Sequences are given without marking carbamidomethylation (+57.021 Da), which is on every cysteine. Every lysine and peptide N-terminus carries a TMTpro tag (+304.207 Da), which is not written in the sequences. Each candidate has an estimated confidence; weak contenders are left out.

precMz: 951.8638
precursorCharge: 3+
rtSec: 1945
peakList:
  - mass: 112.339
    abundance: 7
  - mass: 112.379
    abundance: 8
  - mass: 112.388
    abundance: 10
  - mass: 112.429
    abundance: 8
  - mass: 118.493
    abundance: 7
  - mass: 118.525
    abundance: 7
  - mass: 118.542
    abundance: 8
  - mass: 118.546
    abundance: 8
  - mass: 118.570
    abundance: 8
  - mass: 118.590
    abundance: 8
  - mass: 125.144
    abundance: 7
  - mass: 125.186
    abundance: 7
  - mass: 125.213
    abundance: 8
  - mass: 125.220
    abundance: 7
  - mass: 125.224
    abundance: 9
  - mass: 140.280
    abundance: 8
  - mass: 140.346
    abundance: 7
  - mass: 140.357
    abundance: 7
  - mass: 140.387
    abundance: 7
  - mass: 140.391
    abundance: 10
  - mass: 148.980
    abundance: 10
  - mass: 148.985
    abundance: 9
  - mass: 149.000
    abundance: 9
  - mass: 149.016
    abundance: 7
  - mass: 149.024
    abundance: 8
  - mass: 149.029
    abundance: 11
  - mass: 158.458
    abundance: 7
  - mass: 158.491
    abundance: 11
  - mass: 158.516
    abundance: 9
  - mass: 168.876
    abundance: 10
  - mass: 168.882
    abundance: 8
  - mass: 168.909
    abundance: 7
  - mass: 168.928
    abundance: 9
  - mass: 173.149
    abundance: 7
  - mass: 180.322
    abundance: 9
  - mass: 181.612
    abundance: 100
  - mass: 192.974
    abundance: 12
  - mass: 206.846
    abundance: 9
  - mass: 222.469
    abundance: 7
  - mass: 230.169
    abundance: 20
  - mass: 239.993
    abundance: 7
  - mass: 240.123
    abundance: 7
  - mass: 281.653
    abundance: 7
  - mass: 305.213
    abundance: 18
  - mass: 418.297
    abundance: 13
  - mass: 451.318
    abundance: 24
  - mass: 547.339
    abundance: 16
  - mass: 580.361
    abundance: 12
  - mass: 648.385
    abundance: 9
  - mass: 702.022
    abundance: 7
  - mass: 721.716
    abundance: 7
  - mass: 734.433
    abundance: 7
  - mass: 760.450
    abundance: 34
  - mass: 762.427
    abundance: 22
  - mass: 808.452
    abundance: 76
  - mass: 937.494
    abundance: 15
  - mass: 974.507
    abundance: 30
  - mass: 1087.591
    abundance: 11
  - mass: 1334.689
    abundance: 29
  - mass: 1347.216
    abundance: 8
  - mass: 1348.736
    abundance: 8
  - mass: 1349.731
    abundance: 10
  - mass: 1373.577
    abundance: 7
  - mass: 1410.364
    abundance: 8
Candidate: LETNPDIKPSNVEPMEK
Estimated confidence: 99%
PTMs: only the fixed ones
Formula: C107[13C]21H212N24[15N]6O39S
Mass error: -2.8 ppm
Intensity explained: 38%
Protein: Guanine nucleotide-binding protein-like 3 (GNL3, Q9BVP2)
Location: 92-108
Taxon: Homo sapiens
Matched peaks: 451.318 y1, 580.361 y2, 808.452 y4, 937.494 y5, 1334.689 y9, 418.297 b1, 547.339 b2, 648.385 b3, 762.427 b4, 974.507 b6, 1087.591 b7, 760.450 b8^2, 734.433 a4, 305.213 tag ion

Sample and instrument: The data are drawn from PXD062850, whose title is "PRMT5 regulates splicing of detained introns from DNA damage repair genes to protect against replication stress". This sample is of Homo sapiens origin. Conditions of this sample: material: Merkel cell carcinoma cells. Proteolysis was carried out with trypsin. Data were collected with HCD fragmentation on Orbitrap Eclipse.